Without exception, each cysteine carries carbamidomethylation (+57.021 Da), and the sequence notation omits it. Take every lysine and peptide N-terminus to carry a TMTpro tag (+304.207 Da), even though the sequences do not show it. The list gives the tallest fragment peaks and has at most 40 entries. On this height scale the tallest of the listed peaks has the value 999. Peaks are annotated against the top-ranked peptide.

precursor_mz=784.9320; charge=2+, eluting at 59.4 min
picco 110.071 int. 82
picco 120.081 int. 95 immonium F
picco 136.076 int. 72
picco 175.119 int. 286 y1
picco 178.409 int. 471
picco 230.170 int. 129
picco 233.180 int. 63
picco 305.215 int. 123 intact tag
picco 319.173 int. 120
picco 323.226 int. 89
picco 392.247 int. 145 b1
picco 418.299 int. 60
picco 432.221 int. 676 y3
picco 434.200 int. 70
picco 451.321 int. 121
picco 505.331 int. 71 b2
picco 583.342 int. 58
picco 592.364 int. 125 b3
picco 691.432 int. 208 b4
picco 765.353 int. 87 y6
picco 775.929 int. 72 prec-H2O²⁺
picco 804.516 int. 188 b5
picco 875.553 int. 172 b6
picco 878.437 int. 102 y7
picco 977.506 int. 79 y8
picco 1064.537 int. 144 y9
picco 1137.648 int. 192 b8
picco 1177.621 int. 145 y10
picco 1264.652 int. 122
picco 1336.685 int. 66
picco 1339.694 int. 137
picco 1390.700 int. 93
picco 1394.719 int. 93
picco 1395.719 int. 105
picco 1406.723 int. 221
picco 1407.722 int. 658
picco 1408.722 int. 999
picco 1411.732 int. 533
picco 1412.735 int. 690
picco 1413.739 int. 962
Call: SLSVLAFDQER
Confidence: firm
Precursor mass error: -2.3 ppm
Cleavages seen: 8 of 10
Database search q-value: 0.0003
Protein match: Coiled-coil and C2 domain-containing protein 1A (CC2D1A, Q6P1N0)
Position in protein: 847-857
Species: Homo sapiens
Observed mass: 1567.849 Da
Cleavage: one end was not made by the enzyme
Stretches of unproven order: F7-D8, Q9-E10

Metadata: The sample comes from Homo sapiens. Conditions of this sample: strain: HCT116; material: cell lysate; extract: soluble fraction after 48-58 °C heat gradient; multiplexed treatments: water control, O-acetyl-ADP-ribose, ADP-ribose, nicotinamide, NAD, AMP (1 mM each). Protease: trypsin. MS/MS on Orbitrap Fusion Lumos, fragmentation by HCD.